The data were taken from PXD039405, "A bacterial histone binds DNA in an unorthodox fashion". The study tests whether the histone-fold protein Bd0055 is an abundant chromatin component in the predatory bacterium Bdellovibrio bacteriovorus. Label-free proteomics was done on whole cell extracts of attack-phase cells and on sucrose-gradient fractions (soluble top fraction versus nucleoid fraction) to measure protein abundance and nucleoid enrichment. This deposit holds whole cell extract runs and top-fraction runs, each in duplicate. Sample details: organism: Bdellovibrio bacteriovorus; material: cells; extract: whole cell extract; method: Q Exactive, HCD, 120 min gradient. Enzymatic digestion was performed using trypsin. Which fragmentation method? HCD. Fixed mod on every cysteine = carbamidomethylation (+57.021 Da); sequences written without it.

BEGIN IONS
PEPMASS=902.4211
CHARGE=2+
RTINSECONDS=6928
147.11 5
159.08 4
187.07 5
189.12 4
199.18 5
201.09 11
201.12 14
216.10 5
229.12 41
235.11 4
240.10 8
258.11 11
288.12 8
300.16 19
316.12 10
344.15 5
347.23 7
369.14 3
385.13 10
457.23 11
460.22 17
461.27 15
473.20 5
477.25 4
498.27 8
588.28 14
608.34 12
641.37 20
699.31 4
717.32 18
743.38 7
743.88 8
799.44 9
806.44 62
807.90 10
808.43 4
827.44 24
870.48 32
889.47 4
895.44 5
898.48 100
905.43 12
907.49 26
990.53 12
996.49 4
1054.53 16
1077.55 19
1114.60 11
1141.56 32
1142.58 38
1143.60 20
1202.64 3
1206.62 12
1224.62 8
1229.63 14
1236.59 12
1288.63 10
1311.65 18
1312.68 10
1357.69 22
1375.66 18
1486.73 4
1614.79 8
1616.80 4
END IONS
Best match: IDAESFSM(+15.99)TPTFNSLK
Est. probability: 90%
Runners-up: nothing close
Elemental formula: C79H122N18O28S
Mass error: -6.7 ppm
Bonds covered: 12 of 15
Source protein: Transketolase (AZI86_04225, A0A150WP35)
Residues: 224-239
Protein's organism: Bdellovibrio bacteriovorus
Neutral mass: 1802.828 Da
Residues whose order the peaks leave open: I1-D2, P10-T11, S14-L15
Assigned peaks: 147.11 [y(1)], 201.12 [a(2)], 229.12 [b(2)], 288.12 [int. AES], 300.16 [b(3)], 316.12 [int. DAE], 347.23 [y(3)], 460.22 [int. PTFN], 461.27 [y(4)], 608.34 [y(5)], 806.44 [y(7)], 907.49 [y(8)], 990.53 [y(9)-64], 1054.53 [y(9)], 1141.56 [y(10)], 1288.63 [y(11)], 1311.65 [y(12)-64], 1375.66 [y(12)]